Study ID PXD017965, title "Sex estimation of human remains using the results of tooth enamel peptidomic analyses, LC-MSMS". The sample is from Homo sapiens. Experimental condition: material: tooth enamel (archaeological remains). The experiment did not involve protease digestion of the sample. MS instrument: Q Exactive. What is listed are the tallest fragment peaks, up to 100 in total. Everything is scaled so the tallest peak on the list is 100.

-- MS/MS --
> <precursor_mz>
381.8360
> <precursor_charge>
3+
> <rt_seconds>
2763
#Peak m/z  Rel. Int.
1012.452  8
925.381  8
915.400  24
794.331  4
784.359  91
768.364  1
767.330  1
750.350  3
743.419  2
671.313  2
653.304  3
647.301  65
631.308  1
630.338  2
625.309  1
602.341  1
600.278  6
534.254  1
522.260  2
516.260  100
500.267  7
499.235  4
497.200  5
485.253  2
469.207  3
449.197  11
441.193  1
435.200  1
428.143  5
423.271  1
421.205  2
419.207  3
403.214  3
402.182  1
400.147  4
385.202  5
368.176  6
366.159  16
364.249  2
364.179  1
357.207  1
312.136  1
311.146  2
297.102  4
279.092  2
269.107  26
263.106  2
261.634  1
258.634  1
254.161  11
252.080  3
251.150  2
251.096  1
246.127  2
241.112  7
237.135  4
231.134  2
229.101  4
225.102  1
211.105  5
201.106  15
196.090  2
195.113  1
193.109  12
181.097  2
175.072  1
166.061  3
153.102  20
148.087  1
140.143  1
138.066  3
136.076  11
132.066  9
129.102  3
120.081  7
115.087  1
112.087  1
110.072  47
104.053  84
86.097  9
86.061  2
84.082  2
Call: MPMHMPRM[+15.9949]P
Assignment confidence: 0.98
Modifications: oxidation on M8
Precursor mass error: +0.4 ppm
Backbone bonds with an ion: 7 of 8
Source protein: Enamelin (ENAM, Q9NRM1)
Taxon: Homo sapiens
Assignments: 263.106 -> y2; 419.207 -> y3; 516.260 -> y4; 258.634 -> y4 2+; 647.301 -> y5; 784.359 -> y6; 915.400 -> y7; 1012.452 -> y8; 229.101 -> b2; 497.200 -> b4; 402.182 -> y3-NH3; 499.235 -> y4-NH3; 767.330 -> y6-NH3; 201.106 -> a2; 469.207 -> a4; 241.112 -> int. MH-CO; 254.161 -> int. PR; 269.107 -> int. MH; 366.159 -> int. PMH; 385.202 -> int. MPR; 400.147 -> int. MHM; 522.260 -> int. HMPR; 750.350 -> int. PMHMPR; 104.053 -> M immonium; 110.072 -> H immonium; 112.087 -> R-NH3 immonium